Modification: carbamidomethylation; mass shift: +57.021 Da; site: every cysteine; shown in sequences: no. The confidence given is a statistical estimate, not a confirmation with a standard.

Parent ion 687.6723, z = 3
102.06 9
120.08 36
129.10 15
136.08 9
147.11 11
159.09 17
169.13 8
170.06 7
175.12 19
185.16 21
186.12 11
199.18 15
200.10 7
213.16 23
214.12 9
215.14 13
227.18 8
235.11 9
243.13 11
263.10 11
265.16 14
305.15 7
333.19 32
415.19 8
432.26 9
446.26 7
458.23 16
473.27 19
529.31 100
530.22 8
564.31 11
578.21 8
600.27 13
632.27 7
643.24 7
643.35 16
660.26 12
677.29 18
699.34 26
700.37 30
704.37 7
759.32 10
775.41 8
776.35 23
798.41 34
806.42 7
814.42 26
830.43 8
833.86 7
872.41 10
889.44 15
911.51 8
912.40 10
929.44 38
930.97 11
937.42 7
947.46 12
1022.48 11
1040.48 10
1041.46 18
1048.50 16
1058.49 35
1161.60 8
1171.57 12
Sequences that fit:
#1 FDSNNVVLIEDNGNPVGTR as its M+1 isotope | 90%
Formula: C87H138N26O32 | Intensity explained: 65% | Source protein: Large ribosomal subunit protein uL14m (MRPL14, Q6P1L8) | Taxon: Homo sapiens | Measured neutral mass: 2059.995 Da (M+1 peak) | Residues whose order the peaks leave open: F1-D2, S3-N5, G17-T18
Ion assignments:
102.06 9 imm. E
120.08 36 imm. F
129.10 15 unassigned
136.08 9 unassigned
147.11 11 unassigned
159.09 17 unassigned
169.13 8 unassigned
170.06 7 unassigned
175.12 19 y1
185.16 21 VL-CO internal
186.12 11 NV-CO internal
199.18 15 LI-CO internal
200.10 7 unassigned
213.16 23 VL internal
214.12 9 NV internal
215.14 13 IE-CO internal
227.18 8 LI internal
235.11 9 a2
243.13 11 IE internal
263.10 11 b2
265.16 14 y5++
305.15 7 unassigned
333.19 32 y3
415.19 8 SNNV internal
432.26 9 y4
446.26 7 unassigned
458.23 16 unassigned
473.27 19 unassigned
529.31 100 y5
530.22 8 unassigned
564.31 11 unassigned
578.21 8 b5
600.27 13 unassigned
632.27 7 unassigned
643.24 7 unassigned
643.35 16 y6
660.26 12 b6-NH3
677.29 18 b6
699.34 26 unassigned
700.37 30 y7
704.37 7 unassigned
759.32 10 b7-NH3
775.41 8 unassigned
776.35 23 b7
798.41 34 unassigned
806.42 7 unassigned
814.42 26 y8
830.43 8 unassigned
833.86 7 unassigned
872.41 10 b8-NH3
889.44 15 b8
911.51 8 unassigned
912.40 10 unassigned
929.44 38 y9
930.97 11 unassigned
937.42 7 unassigned
947.46 12 unassigned
1022.48 11 unassigned
1040.48 10 y10-H2O
1041.46 18 y10-NH3
1048.50 16 unassigned
1058.49 35 y10
1161.60 8 unassigned
1171.57 12 y11

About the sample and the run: Material from Homo sapiens was analysed. Experimental condition: material: cell line; strain: PEO1. The proteins underwent trypsin digestion. Fragmentation was done with HCD.